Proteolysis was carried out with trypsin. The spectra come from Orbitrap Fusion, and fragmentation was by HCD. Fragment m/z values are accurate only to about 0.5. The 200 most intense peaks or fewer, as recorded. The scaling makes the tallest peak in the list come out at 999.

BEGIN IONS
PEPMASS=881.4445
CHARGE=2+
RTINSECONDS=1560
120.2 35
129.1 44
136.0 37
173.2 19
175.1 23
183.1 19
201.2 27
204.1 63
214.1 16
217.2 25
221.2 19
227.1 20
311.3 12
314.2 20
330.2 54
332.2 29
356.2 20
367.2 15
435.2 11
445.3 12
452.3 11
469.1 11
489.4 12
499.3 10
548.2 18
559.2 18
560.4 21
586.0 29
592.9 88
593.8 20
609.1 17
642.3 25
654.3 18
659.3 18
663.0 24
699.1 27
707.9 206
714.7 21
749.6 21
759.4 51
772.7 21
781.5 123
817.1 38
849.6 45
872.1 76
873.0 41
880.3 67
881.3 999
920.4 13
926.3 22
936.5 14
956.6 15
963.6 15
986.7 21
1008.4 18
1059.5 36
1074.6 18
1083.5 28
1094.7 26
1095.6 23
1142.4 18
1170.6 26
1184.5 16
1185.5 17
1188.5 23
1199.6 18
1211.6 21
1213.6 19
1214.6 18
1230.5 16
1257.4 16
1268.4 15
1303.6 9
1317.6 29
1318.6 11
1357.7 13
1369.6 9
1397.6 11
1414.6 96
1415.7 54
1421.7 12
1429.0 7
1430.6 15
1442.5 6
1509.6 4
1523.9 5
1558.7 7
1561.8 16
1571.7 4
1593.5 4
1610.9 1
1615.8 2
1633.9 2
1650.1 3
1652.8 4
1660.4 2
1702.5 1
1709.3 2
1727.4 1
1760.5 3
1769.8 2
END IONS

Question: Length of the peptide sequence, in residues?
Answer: Residue count: 15.

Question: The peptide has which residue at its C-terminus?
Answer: Lysine, i.e. K.

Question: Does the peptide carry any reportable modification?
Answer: No reportable modification.

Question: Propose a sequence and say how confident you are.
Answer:
* VTFPEEYHAENLKGK (0.99)

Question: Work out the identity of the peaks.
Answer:
204.1 → y2
332.2 → y3
559.2 → y5
759.4 → y7
1059.5 → y9
1188.5 → y10
1414.6 → y12
707.9 → y12^2
1561.8 → y13
781.5 → y13^2
201.2 → b2
1430.6 → b12
1558.7 → b13
1615.8 → b14
129.1 → y1-H2O
314.2 → y3-H2O
1170.6 → y10-H2O
1397.6 → y12-NH3
183.1 → b2-H2O
330.2 → b3-H2O
1185.5 → b10-H2O
173.2 → a2
872.1 → precursor-H2O^2
120.2 → imm(F)
136.0 → imm(Y)
1415.7 → y12 isotope

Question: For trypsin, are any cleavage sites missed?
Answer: 1 left uncut: after K13.

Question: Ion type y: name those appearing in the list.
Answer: y2, y3, y5, y7, y9, y10, y12 and y13.

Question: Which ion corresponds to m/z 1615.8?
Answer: Ion: b14. m/z: 1615.8. Corresponds to the first 14 residues (VTFPEEYHAENLKG), charge 1+.

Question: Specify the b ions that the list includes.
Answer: b2, b12, b13 and b14.